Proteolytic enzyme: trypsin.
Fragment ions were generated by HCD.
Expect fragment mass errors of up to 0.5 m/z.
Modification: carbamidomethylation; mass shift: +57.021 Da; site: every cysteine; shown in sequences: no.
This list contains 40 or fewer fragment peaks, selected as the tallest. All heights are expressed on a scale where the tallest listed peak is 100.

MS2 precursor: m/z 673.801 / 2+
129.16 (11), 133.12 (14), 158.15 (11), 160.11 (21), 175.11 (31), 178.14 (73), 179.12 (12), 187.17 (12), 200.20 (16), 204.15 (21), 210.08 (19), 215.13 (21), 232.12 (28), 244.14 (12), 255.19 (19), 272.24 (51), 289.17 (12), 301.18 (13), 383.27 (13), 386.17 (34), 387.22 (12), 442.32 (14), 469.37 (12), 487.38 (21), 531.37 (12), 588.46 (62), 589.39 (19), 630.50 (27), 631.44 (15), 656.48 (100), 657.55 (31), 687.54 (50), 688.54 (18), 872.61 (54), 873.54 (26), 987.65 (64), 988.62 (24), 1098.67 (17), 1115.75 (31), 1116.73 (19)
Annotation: 158.15 is y1-NH3, 175.11 is y1, 204.15 is a2, 232.12 is b2, 272.24 is y2, 531.37 is y4, 588.46 is y5, 589.39 is y5 13C, 687.54 is y6, 688.54 is y6 13C, 872.61 is y8, 873.54 is y8 13C, 987.65 is y9, 988.62 is y9 13C, 1098.67 is y10-NH3, 1115.75 is y10, 1116.73 is y10 13C
Candidate: ACQDGQVGCVPR
Probability correct: 99%
Mods: only the fixed ones; Elemental formula: C52H87N19O19S2; Theoretical neutral mass: 1345.5867 Da; Share of listed intensity explained: 50%; Bonds covered: 8 of 11; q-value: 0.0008; Observed mass: 1345.587 Da; Cleavage: one end was not made by the enzyme; Stretches of unproven order: A1-C2, G5-Q6, C9-V10